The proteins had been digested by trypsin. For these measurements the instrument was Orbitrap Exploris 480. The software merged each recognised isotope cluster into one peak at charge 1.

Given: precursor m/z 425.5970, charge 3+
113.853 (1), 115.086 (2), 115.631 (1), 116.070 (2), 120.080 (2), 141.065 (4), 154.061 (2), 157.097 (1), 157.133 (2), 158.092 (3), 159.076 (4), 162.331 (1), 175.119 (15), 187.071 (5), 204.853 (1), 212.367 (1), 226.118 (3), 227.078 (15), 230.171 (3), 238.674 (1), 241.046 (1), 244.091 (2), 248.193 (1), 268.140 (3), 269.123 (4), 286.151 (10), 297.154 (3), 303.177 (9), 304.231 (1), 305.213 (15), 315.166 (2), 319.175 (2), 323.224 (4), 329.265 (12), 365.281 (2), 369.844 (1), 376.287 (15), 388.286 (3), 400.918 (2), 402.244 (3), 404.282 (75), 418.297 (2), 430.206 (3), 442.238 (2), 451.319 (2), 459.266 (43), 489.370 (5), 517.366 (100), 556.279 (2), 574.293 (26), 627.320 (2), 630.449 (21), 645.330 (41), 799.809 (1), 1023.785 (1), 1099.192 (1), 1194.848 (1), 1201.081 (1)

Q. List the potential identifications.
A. (+304.21)-VLIADGVQR
Chance of being right: 0.99

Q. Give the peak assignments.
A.
ion	m/z
b2+	517.366
b1+	404.282
y4+	459.266
y6+	645.330
y5+	574.293
b3+	630.449
y1+	175.119
whole tag	305.213
a1+	376.287
y2-NH3+	286.151
y2+	303.177
internal AD	187.071
a2+	489.370
internal AD-CO	159.076
y3+	402.244
y1-NH3+	158.092
y6-H2O+	627.320
y5-H2O+	556.279
internal ADG	244.091
y4-NH3+	442.238
internal GV	157.097

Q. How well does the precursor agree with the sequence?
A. The m/z should be 425.5966 in theory, so the error is +1.0 ppm.

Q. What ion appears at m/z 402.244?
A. The ion at m/z 402.244 is y3+, corresponding to the last 3 residues (VQR), charge 1+.